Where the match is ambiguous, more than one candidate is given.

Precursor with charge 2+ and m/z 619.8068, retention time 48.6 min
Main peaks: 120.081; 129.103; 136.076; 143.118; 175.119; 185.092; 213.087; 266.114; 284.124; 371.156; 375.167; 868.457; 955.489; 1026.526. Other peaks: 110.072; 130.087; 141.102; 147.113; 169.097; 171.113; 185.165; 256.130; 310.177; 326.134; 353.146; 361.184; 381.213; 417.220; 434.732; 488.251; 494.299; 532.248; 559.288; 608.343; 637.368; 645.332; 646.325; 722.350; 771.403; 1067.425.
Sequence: N(+0.98)PASPYNLAYK
Conf.: 99%
Error: +0.9 ppm
Intensity explained: 76%
Protein: Renin receptor (ATP6AP2, O75787)
Species: Homo sapiens
Observed mass: 1237.599 Da
Order not fixed by the main ion series: N1-P2
Interpreted peaks:
868.457  y7
284.124  b3
213.087  b2
185.092  a2
955.489  y8
371.156  b4
266.114  b3-H2O
129.103  y1-H2O
1026.526  y9
136.076  imm(Y)
375.167  int PYN
559.288  int PYNLA
147.113  y1
353.146  b4-H2O
434.732  y7++
256.130  a3
310.177  y2
381.213  y3
608.343  y5
169.097  int PA
771.403  y6
488.251  int PYNL
130.087  y1-NH3
141.102  int PA-CO
494.299  y4
722.350  int PYNLAY

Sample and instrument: The biological material was derived from Homo sapiens. Recorded for this sample: material: bladder tissue; method: LC-MS/MS, Q Exactive HF. Protein cleavage by trypsin. Fragmentation technique: HCD.